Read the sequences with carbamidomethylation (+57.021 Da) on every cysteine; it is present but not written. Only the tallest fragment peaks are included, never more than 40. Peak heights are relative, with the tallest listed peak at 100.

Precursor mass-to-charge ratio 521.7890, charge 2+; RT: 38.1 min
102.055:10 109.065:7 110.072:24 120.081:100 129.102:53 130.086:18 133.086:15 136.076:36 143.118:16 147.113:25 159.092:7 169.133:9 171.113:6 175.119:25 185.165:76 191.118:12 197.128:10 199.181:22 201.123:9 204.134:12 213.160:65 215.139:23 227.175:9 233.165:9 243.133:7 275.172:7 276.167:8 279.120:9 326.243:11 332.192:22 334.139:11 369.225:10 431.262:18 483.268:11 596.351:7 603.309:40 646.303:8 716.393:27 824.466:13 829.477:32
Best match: FADLLNPPR
Confidence in the match: 0.99
Modifications: none | Elemental formula: C48H75N13O13 | Precursor error: +2.6 ppm | Intensity explained: 22% | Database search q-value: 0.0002 | Measured neutral mass: 1041.563 Da
Annotated peaks: 120.081 [immonium F], 175.119 [y1], 191.118 [a2], 334.139 [b3], 369.225 [y3], 483.268 [y4], 596.351 [y5], 824.466 [y7]

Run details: Sample organism: Nicotiana benthamiana. Conditions of this sample: material: leaf GFP affinity capture eluate; extract: GFP-Trap pull-down, in-gel trypsin digest. enzyme=trypsin. The mass spectrometer used for acquisition was Q Exactive.